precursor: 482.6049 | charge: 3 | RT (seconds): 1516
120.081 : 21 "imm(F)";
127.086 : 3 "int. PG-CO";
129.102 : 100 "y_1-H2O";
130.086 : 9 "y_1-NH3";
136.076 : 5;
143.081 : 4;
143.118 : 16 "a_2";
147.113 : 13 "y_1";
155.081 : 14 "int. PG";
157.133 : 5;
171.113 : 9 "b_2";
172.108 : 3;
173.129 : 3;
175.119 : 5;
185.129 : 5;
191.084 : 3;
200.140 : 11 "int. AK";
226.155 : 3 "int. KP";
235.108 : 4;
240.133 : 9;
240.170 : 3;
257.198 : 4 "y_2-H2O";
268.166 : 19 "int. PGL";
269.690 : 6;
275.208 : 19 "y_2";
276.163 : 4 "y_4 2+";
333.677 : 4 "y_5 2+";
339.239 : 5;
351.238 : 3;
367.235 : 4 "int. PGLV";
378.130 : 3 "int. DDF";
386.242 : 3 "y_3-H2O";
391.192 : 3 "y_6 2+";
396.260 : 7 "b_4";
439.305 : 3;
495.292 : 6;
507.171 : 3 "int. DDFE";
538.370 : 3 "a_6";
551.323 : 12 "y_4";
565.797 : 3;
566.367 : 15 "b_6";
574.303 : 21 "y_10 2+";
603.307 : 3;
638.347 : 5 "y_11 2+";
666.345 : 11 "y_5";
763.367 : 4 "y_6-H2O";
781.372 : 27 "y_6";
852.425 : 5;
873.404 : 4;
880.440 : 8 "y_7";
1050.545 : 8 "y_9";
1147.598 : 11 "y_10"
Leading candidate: VAKPGLVDDFEKK (confidence 0.99)
Formula: C66H108N16O20 | Monoisotopic mass: 1444.7926 Da | Precursor error: +0.2 ppm | Intensity explained: 82% | Bond coverage: 9 of 12 | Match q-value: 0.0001 | Source protein: ATP synthase peripheral stalk subunit d, mitochondrial (Atp5pd, Q9DCX2) | Observed mass: 1444.793 Da | Order not shown by the fragments: V1-A2, G5-L6, F10-E11

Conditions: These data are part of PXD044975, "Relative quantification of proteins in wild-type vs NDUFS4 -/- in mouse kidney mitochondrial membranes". The biological material was derived from Mus musculus. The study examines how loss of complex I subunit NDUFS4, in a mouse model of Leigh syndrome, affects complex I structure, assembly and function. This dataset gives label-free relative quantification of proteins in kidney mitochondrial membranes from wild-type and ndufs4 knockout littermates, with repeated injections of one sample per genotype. Sample conditions: material: kidney mitochondrial membranes; genotype: Ndufs4 knockout (-/-); health: Leigh syndrome model; time: age 4-5 weeks. For digestion, trypsin was used. These are HCD spectra acquired on Q Exactive HF.